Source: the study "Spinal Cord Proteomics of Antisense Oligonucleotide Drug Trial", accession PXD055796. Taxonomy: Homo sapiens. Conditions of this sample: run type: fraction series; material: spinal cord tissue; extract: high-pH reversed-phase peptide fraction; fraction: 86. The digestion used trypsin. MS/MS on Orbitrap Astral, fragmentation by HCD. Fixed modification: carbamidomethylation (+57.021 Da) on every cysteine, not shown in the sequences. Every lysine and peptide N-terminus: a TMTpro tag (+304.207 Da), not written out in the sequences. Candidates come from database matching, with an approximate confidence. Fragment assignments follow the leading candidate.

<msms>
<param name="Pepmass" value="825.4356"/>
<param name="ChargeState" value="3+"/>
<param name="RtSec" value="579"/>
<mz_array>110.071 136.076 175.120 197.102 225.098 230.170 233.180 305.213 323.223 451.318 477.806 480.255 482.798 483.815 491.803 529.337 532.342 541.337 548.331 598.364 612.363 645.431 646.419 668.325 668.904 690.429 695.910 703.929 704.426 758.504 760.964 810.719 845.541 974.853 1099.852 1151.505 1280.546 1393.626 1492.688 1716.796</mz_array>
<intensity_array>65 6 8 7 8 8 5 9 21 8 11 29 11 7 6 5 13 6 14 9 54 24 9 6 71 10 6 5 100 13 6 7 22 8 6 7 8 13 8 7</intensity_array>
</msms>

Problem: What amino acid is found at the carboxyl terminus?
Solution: R, arginine.

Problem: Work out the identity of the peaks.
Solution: 175.120 (y1), 480.255 (y4), 1151.505 (y10), 1280.546 (y11), 1393.626 (y12), 1492.688 (y13), 1716.796 (y15), 532.342 (b3), 645.431 (b4), 758.504 (b5), 845.541 (b6), 491.803 (b7^2), 541.337 (b8^2), 482.798 (b7-18^2), 110.071 (immonium H), 136.076 (immonium Y), 305.213 (cleaved tag)

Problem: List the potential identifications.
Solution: AVGLISHVLEQNQEGDAAYR (prob. 0.99)

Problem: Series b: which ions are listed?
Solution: b3, b4, b5, b6, b7 and b8.